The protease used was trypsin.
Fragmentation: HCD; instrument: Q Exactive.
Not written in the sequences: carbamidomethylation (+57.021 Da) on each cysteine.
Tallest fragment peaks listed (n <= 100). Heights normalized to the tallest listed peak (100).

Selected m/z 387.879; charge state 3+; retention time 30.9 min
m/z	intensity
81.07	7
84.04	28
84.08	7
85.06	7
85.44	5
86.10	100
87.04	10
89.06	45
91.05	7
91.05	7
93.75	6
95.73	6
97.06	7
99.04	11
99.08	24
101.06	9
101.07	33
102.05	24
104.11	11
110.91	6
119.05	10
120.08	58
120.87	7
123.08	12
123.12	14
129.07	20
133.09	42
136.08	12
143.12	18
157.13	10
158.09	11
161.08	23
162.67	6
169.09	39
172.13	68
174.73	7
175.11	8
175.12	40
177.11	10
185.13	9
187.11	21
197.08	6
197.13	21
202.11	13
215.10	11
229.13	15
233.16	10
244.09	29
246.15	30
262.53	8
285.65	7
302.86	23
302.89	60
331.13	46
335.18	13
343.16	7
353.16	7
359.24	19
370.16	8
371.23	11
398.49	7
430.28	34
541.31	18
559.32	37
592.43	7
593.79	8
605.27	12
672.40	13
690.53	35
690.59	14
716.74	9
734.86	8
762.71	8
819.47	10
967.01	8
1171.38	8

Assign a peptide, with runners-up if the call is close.
GADVFLEALAR (confidence 0.99)

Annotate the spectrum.
y1+ +R (175.12), y2+ +A (246.15), y3+ +L (359.24), y4+ +A (430.28), y5+ +E (559.32), y6+ +L (672.40), y7+ +F (819.47), b2+ +GA (129.07), b3+ +D (244.09), b4+ +V (343.16), y1-NH3+ (158.09), y2-NH3+ (229.13), y5-H2O+ (541.31), a2+ (101.07), Imm-E-H2O (84.04), Imm-L/I (86.10), Imm-E (102.05), Imm-F (120.08)